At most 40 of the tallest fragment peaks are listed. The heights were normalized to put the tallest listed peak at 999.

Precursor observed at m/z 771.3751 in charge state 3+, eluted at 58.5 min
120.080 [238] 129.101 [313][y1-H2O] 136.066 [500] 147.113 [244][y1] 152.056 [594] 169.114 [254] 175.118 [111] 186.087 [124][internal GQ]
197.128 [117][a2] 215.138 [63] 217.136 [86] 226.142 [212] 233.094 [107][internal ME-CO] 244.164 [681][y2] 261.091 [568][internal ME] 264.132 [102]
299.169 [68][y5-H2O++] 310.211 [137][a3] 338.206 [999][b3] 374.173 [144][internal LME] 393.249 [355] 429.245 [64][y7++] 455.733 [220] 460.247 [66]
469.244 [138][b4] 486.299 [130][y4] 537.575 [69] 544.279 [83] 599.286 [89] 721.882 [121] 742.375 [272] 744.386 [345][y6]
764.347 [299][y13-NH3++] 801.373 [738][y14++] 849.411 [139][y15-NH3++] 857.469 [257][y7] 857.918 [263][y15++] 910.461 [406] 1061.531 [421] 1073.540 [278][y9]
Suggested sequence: [Gln->pyro-Glu]-QLLMELGQNNDSEIEENKPK
Posterior probability: 99%
Explained intensity: 59% | Bond coverage: 10 of 19 | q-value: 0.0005

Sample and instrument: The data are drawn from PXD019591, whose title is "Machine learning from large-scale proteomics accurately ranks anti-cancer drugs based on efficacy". Species: Homo sapiens. Experimental condition: material: cancer cell line. Proteolysis: trypsin. Which instrument? Q Exactive Plus.